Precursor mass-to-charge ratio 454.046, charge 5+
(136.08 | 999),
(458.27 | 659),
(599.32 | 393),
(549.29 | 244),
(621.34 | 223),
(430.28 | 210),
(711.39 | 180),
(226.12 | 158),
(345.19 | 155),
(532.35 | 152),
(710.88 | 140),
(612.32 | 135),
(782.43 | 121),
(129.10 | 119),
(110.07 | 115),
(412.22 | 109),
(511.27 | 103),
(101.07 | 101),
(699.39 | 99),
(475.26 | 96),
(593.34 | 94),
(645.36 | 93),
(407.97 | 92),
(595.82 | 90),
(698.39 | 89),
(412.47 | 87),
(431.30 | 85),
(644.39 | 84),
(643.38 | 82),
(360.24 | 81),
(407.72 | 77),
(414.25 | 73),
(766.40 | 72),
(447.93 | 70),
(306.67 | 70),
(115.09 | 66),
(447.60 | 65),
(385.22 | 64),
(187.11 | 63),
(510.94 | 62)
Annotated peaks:
y3 +GRK	360.24
y4 +D	475.26
y5 +H	612.32
y5²⁺	306.67
y7 +AV	782.43
y11²⁺	595.82
y12²⁺ +V	645.36
y13²⁺ +M	710.88
y15³⁺ +PQ	549.29
b3 +RST	345.19
b4 +I	458.27
b5 +Y	621.34
y1-H2O	129.10
y14-NH3²⁺	766.40
a4	430.28
a5	593.34
internal PQ	226.12
immonium Q	101.07
immonium H	110.07
immonium Y	136.08
y13²⁺ isotope	711.39
Ranking:
1. RSTIYPQMVGHTIAVHDGRK 0.99
Modifications: none | Chemical formula: C98H160N32O28S | Monoisotopic mass: 2265.1801 Da | Intensity explained: 68% | Precursor neutral mass: 2265.194 Da
Further peaks fit a co-eluting peptide: RIDVDVQTGKVK, charge 3, m/z 453.27; its peaks: b3 385.22, y5 532.35, b5 599.32, b6 698.39

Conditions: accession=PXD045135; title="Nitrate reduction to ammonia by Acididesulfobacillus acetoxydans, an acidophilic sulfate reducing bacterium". This sample is of Acididesulfobacillus acetoxydans origin. Conditions of this sample: strain: DSM 29876; material: cells; medium: anoxic basal medium with glycerol and yeast extract; time: mid-exponential phase; treatment: sulfate as electron acceptor (20 mM sulfate). The protease here was trypsin. The instrument in this experiment was Orbitrap Exploris 480; ions were fragmented by HCD.